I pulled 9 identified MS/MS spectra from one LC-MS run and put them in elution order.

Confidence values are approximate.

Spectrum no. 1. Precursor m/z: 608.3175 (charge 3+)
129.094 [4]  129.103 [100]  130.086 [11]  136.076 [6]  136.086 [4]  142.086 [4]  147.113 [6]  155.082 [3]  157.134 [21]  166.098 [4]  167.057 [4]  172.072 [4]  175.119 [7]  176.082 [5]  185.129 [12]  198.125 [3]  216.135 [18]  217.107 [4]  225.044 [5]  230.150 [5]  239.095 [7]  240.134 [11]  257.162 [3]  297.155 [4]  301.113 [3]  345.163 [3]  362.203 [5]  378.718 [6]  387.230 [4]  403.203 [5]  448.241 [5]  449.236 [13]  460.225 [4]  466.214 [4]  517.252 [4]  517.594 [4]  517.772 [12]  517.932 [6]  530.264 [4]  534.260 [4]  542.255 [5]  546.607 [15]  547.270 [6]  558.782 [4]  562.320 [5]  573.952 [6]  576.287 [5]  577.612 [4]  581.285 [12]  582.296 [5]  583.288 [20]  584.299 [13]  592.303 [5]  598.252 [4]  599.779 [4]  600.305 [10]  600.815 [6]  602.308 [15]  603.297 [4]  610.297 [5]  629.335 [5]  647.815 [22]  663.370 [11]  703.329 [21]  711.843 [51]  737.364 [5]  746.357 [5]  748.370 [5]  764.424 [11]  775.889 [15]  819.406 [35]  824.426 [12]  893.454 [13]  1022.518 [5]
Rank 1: KTEKSNIEETTISSQK 0.90
Mods: none; Neutral mass: 1821.931 Da; Residues the ladder does not order: K1-T2, E3-E8, S14-Q15
Fragment matches: 129.103 is y1-H2O; 130.086 is y1-NH3; 147.113 is y1; 230.150 is b2; 257.162 is y2-H2O; 362.203 is y3; 449.236 is y4; 530.264 is b9 2+; 562.320 is y5; 602.308 is precursor-H2O 3+; 663.370 is y6; 764.424 is y7; 893.454 is y8

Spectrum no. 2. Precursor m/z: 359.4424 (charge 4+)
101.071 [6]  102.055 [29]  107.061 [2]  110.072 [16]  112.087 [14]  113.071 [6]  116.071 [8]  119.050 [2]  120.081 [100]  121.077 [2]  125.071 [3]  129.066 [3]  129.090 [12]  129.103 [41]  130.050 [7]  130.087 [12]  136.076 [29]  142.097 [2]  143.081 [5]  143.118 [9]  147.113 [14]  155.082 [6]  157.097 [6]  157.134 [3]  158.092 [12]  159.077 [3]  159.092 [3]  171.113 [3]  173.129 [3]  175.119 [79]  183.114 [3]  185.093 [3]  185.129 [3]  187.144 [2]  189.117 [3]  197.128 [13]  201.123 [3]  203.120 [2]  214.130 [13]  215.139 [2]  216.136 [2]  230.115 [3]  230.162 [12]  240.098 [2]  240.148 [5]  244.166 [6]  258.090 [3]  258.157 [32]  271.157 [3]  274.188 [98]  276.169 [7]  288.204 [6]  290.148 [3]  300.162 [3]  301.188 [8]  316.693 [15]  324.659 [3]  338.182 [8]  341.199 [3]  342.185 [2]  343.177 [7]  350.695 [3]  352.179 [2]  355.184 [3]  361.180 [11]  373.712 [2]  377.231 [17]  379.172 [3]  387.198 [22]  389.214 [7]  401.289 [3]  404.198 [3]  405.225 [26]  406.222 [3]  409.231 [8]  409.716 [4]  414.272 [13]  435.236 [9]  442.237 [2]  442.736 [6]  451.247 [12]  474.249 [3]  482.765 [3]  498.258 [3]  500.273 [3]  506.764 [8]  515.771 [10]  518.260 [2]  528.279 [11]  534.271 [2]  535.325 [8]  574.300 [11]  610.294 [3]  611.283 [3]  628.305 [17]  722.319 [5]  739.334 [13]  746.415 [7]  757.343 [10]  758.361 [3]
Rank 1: RTFEQRVEDVR 0.99
Mods: none; Neutral mass: 1433.740 Da; Residues the ladder does not order: R1-T2, Q5-R6
Fragment matches: 101.071 is imm. Q; 102.055 is imm. E; 112.087 is imm. R-NH3; 120.081 is imm. F; 158.092 is y1-NH3; 175.119 is y1; 230.162 is a2; 240.148 is b2-H2O; 258.157 is b2; 274.188 is y2; 300.162 is y5-H2O 2+; 355.184 is precursor-NH3 4+; 377.231 is a3; 389.214 is y3; 405.225 is b3; 409.716 is b6 2+; 442.237 is y7-H2O 2+; 442.736 is y7-NH3 2+; 451.247 is y7 2+; 506.764 is y8-H2O 2+; 515.771 is y8 2+; 518.260 is y4; 534.271 is b4

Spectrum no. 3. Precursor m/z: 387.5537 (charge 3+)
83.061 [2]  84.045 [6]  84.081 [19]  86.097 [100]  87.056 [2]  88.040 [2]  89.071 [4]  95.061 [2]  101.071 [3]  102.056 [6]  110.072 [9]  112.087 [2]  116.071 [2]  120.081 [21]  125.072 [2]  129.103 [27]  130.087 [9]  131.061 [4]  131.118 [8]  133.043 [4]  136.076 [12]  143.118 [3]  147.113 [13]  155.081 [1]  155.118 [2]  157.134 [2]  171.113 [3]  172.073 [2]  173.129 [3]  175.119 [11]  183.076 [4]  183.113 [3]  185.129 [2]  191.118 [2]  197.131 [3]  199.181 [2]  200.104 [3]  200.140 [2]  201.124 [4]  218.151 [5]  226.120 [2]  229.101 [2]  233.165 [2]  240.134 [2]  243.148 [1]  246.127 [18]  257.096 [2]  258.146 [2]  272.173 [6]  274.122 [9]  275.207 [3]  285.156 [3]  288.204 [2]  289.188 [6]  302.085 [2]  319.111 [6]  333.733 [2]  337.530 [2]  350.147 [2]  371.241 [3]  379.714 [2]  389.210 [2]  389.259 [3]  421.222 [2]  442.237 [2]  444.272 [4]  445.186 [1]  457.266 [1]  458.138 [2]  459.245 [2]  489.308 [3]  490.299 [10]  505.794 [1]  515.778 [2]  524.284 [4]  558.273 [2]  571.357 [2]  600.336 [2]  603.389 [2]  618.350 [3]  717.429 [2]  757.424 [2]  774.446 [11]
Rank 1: LC[Carbamidomethyl]IGNITNKK 0.99
Mods: carbamidomethylation on C2; Neutral mass: 1159.639 Da; Residues the ladder does not order: T7-N8
Fragment matches: 84.081 is imm. K-NH3; 86.097 is imm. L/I; 87.056 is imm. N; 129.103 is y1-H2O; 130.087 is y1-NH3; 133.043 is imm. C(cam); 143.118 is IG-CO internal; 147.113 is y1; 171.113 is IG internal; 172.073 is GN internal; 246.127 is a2; 274.122 is b2; 275.207 is y2; 285.156 is IGN internal; 371.241 is y3-H2O; 444.272 is y8 2+; 445.186 is C[Carbamidomethyl]IGN internal; 490.299 is y4; 515.778 is y9-NH3 2+; 524.284 is y9 2+; 558.273 is b5; 603.389 is y5; 717.429 is y6; 757.424 is y7-NH3; 774.446 is y7

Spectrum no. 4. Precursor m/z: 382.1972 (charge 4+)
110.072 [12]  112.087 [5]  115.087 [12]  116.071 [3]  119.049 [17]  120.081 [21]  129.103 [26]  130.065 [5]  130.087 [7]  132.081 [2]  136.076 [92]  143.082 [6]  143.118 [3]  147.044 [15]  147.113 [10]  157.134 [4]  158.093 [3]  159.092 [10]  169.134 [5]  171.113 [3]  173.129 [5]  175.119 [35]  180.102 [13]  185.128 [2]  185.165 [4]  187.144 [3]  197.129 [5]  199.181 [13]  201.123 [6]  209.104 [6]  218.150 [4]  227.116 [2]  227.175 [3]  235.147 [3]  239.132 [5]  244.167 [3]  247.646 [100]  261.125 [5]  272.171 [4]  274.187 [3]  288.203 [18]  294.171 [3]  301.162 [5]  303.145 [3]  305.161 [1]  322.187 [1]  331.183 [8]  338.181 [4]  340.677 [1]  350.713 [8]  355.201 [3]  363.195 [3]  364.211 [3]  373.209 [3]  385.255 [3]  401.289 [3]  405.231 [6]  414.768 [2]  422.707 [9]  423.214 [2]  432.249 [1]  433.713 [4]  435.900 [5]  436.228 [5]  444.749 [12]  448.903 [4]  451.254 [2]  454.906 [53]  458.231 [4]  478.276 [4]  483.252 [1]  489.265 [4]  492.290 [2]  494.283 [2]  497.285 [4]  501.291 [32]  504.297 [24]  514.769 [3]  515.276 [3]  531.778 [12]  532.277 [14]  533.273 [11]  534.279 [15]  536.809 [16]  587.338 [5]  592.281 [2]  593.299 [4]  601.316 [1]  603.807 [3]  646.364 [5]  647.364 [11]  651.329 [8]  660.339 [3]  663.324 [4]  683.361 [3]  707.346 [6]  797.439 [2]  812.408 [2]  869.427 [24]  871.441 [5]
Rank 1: YGSRPVWADYRR 0.99
Mods: none; Neutral mass: 1524.760 Da; Residues the ladder does not order: S3-R4, Y10-R11
Fragment matches: 112.087 is imm. R-NH3; 136.076 is imm. Y; 158.093 is y1-NH3; 159.092 is imm. W; 175.119 is y1; 239.132 is y3-NH3 2+; 247.646 is y3 2+; 301.162 is GSR internal; 305.161 is y4 2+; 340.677 is y5 2+; 433.713 is y6 2+; 435.900 is y10 3+; 454.906 is y11 3+; 483.252 is y7 2+; 494.283 is y3; 531.778 is y8 2+; 532.277 is y8 2+ isotope; 592.281 is y4-NH3; 601.316 is y9-NH3 2+; 663.324 is y5-NH3

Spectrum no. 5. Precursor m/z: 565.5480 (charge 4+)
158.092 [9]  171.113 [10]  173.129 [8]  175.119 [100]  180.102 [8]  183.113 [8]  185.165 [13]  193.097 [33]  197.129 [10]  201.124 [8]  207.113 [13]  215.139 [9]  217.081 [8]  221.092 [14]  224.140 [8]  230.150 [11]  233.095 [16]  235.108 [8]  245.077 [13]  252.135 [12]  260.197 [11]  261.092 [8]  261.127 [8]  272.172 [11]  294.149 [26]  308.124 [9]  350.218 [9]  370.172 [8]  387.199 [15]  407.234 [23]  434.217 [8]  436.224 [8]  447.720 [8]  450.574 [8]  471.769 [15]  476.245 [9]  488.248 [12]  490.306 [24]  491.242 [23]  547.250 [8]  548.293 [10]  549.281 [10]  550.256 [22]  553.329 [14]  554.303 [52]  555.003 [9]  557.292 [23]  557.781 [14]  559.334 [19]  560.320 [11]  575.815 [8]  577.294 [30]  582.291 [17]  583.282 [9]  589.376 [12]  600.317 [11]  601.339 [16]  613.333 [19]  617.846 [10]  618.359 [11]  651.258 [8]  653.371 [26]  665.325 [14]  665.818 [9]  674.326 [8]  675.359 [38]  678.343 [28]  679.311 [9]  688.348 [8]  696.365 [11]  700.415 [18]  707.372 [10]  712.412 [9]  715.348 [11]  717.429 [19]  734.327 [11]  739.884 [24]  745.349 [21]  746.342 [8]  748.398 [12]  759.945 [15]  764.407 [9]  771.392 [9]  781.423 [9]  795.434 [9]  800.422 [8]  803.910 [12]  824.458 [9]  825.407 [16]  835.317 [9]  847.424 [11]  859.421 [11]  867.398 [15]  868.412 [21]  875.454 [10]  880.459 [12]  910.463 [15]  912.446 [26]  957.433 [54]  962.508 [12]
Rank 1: KLVHDKELAAEDEQVFLM[Oxidation]K 0.90
Mods: oxidation on M18; Neutral mass: 2258.163 Da; Residues the ladder does not order: K1-A10, M18-K19
Fragment matches: 230.150 is y2-CH4SO; 294.149 is y2; 407.234 is y3; 450.574 is b12 3+; 490.306 is y4-CH4SO; 553.329 is b10 2+; 554.303 is y4; 589.376 is y5-CH4SO; 617.846 is b11 2+; 653.371 is y5; 675.359 is b12 2+; 717.429 is y6-CH4SO; 739.884 is b13 2+; 764.407 is y6-NH3; 781.423 is y6; 803.910 is b14 2+; 825.407 is y14-NH3 2+
Probable co-eluting peptide: GYSFVTTAER [z=2] - 175.119 is y1; 221.092 is b2; 308.124 is b3; 476.245 is y4; 577.294 is y5; 910.463 is y8

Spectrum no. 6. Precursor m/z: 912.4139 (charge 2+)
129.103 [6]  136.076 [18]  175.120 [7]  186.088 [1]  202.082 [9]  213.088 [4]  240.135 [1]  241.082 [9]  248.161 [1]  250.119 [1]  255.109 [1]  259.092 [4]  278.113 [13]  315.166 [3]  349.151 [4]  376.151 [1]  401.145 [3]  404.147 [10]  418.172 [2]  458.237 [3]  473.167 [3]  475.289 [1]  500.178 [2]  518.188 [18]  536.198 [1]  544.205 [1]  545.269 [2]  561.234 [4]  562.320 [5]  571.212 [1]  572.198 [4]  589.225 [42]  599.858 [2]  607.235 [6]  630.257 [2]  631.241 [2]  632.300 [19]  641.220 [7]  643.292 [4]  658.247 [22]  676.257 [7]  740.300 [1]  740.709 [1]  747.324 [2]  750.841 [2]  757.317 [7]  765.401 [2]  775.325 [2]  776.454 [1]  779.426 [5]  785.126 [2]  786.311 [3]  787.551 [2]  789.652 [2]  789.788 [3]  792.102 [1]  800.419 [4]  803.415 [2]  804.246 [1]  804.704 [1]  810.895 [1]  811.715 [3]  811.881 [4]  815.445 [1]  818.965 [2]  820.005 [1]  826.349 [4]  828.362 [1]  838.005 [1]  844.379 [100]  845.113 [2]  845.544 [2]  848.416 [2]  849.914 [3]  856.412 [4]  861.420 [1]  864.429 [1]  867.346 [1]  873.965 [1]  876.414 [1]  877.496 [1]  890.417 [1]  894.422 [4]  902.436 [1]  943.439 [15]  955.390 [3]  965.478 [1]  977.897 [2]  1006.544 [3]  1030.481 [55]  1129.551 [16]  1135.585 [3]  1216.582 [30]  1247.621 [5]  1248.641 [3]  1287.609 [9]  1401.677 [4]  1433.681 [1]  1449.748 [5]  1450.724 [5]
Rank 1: MQYNASVSVPDSSGPER 0.99
Mods: none; Neutral mass: 1822.813 Da; Residues the ladder does not order: M1-Y3, G14-E16
Fragment matches: 136.076 is imm. Y; 175.120 is y1; 186.088 is NA internal; 213.088 is PD internal; 250.119 is YN-CO internal; 278.113 is YN internal; 349.151 is YNA internal; 458.237 is y4; 545.269 is y5; 632.300 is y6; 747.324 is y7; 844.379 is y8; 943.439 is y9; 1030.481 is y10; 1129.551 is y11; 1216.582 is y12; 1287.609 is y13; 1401.677 is y14

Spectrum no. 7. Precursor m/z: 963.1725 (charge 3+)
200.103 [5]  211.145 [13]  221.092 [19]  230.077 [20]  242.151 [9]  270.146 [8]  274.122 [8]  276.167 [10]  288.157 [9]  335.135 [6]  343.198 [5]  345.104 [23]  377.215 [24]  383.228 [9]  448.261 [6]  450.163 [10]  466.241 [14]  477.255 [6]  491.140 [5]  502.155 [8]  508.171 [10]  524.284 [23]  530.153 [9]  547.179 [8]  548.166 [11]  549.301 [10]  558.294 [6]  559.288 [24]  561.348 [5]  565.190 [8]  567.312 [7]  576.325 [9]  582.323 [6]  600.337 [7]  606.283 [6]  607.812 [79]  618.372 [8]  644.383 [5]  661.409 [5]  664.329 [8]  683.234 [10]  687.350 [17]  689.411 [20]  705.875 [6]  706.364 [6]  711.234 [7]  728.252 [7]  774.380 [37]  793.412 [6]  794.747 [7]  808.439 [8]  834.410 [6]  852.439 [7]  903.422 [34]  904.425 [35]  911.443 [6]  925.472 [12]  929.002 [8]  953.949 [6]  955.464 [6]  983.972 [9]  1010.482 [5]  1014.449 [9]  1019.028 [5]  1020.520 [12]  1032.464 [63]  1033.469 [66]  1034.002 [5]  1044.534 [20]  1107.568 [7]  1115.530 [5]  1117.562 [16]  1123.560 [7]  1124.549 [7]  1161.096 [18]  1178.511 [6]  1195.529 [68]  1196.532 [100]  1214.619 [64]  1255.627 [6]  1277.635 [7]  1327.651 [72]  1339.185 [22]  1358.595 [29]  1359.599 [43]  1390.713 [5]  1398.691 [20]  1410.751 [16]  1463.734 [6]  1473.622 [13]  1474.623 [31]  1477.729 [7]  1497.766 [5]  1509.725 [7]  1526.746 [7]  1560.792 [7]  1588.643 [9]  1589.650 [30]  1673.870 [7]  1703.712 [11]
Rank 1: LPPASTPTSPSSPGLSPVPPPDKVDGFSR 0.90
Mods: none; Neutral mass: 2886.496 Da; Residues the ladder does not order: P3-T6, P7-S9, P10-S12, P13-G14, P17-V18, P21-D22, K23-D25, G26-R29
Fragment matches: 211.145 is b2; 343.198 is DKV internal; 448.261 is b5-H2O; 466.241 is y4; 549.301 is b6-H2O; 559.288 is y10 2+; 567.312 is b6; 607.812 is y11 2+; 705.875 is y13 2+; 808.439 is y7; 852.439 is b9; 925.472 is y28 3+; 1020.520 is y9; 1117.562 is y10; 1123.560 is b12; 1161.096 is y23 2+; 1214.619 is y11; 1277.635 is b14; 1339.185 is y27 2+; 1390.713 is b15; 1410.751 is y13; 1477.729 is b16; 1497.766 is y14; 1673.870 is b18
Probable co-eluting peptide: GYNDDYYEESYFTTR [z=2] - 221.092 is b2; 276.167 is y2; 335.135 is b3; 377.215 is y3; 450.163 is b4; 524.284 is y4; 565.190 is b5; 687.350 is y5; 728.252 is b6; 774.380 is y6; 903.422 is y7; 1032.464 is y8; 1195.529 is y9; 1358.595 is y10; 1473.622 is y11; 1588.643 is y12

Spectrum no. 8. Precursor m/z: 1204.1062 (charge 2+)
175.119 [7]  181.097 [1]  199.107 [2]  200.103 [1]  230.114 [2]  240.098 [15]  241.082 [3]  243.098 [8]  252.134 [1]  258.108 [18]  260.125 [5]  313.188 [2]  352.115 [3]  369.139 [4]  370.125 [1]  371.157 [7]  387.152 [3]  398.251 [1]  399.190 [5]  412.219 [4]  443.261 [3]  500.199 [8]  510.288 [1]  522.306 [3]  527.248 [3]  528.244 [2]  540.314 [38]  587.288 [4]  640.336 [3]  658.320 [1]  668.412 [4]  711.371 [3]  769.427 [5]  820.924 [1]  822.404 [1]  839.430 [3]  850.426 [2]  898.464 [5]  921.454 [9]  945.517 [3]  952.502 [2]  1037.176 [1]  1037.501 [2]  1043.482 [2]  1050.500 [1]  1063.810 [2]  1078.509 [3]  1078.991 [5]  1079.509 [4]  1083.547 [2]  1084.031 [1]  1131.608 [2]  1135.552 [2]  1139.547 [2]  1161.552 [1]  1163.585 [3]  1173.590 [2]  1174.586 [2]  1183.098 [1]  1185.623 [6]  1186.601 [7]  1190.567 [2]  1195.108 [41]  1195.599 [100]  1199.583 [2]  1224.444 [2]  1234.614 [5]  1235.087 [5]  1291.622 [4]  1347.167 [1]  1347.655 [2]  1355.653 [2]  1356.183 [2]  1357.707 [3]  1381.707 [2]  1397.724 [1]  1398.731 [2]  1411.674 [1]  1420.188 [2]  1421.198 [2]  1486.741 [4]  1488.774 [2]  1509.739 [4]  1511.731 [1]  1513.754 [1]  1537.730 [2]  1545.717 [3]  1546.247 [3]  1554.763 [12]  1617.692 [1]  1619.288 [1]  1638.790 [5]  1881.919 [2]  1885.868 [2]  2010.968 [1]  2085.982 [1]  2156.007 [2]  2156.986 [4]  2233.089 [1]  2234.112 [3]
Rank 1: QLRELEEQFALEAGGYQAGAAR 0.99
Mods: none; Neutral mass: 2406.198 Da; Residues the ladder does not order: Q1-L2, E4-E6, G14-A21
Fragment matches: 175.119 is y1; 200.103 is QA internal; 230.114 is EQ-CO internal; 240.098 is EQ-H2O internal; 258.108 is EQ internal; 369.139 is EEQ-H2O internal; 387.152 is EEQ internal; 398.251 is b3; 769.427 is b6; 850.426 is y9; 898.464 is b7; 921.454 is y10; 1037.501 is b19-NH3 2+; 1050.500 is y11; 1083.547 is y20 2+; 1163.585 is y12; 1173.590 is b9; 1174.586 is b9 isotope; 1195.108 is precursor-H2O 2+; 1195.599 is precursor-NH3 2+; 1234.614 is y13; 1357.707 is b11; 1381.707 is y14; 1486.741 is b12; 1509.739 is y15; 1638.790 is y16; 2233.089 is b21

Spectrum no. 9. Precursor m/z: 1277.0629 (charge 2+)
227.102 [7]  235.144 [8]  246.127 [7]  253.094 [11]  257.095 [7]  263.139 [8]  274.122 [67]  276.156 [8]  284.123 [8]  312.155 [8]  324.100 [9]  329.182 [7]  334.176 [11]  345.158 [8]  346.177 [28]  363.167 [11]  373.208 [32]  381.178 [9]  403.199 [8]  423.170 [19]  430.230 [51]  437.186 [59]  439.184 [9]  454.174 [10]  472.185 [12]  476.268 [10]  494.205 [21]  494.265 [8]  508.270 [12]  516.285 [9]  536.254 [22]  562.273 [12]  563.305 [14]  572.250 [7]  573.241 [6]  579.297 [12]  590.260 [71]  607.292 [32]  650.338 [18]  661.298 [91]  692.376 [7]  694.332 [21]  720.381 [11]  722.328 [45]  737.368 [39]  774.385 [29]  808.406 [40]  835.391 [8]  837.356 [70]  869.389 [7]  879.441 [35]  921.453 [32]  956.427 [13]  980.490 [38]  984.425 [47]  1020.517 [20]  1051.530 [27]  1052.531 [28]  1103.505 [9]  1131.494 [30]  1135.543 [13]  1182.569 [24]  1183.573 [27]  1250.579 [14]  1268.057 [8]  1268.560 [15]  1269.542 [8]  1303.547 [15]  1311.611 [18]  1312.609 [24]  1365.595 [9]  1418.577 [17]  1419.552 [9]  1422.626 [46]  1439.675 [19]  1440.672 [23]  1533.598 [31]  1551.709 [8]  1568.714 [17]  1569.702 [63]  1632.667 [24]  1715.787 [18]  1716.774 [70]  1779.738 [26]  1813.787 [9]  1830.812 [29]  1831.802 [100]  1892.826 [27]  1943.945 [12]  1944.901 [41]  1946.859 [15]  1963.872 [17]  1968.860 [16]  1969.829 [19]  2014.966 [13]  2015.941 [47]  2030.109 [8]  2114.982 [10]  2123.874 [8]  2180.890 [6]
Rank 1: [Gln->pyro-Glu]-QVTC[Carbamidomethyl]LHDFFGDDDVFIAC[Carbamidomethyl]GPEK 0.99
Mods: cyclisation to pyroglutamate on the N-terminus, carbamidomethylation on C4 and carbamidomethylation on C18; Neutral mass: 2552.111 Da; Residues the ladder does not order: Q1-T3, E21-K22
Fragment matches: 227.102 is PE internal; 253.094 is HD internal; 276.156 is y2; 284.123 is GPE internal; 312.155 is b3; 345.158 is IAC[Carbamidomethyl] internal; 373.208 is y3; 430.230 is y4; 454.174 is b4-H2O; 472.185 is b4; 572.250 is y5-H2O; 573.241 is y5-NH3; 590.260 is y5; 661.298 is y6; 694.332 is a6; 722.328 is b6; 774.385 is y7; 837.356 is b7; 921.453 is y8; 956.427 is a8; 984.425 is b8; 1020.517 is y9; 1103.505 is a9; 1131.494 is b9; 1135.543 is y10; 1250.579 is y11; 1268.057 is precursor-H2O 2+; 1268.560 is precursor-NH3 2+; 1303.547 is b11; 1365.595 is y12; 1418.577 is b12; 1422.626 is y13; 1533.598 is b13; 1569.702 is y14; 1632.667 is b14; 1716.774 is y15; 1779.738 is b15; 1813.787 is y16-H2O; 1831.802 is y16; 1892.826 is b16; 1946.859 is b17-NH3; 1963.872 is b17; 1968.860 is y17; 2123.874 is b18; 2180.890 is b19
Probable co-eluting peptide: LC[Carbamidomethyl]YVALDFEQEMATAASSSSLEK [z=2] - 274.122 is b2; 437.186 is b3; 536.254 is b4; 563.305 is y5; 607.292 is b5; 650.338 is y6; 737.368 is y7; 808.406 is y8; 879.441 is y9; 980.490 is y10; 1051.530 is y11; 1182.569 is y12; 1311.611 is y13; 1439.675 is y14; 1568.714 is y15; 1715.787 is y16; 1830.812 is y17

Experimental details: The study covers Homo sapiens and Mus musculus. The study maps the composition of the excitatory synapse by proteomics of postsynaptic density (PSD) preparations from human iPSC-derived induced neurons and third-trimester fetal human cortex. It also maps the interactors of the neurodevelopmental disorder proteins CUL3 and DDX3X by immunoprecipitation from adult mouse cortex, with IgG as control. Recorded for this sample: strain: hiPSC-derived induced neurons; material: induced neurons; time: 3 weeks; extract: postsynaptic density fraction. Peptides were generated by digestion with trypsin. Precursors were fragmented using HCD; instrument: Q Exactive.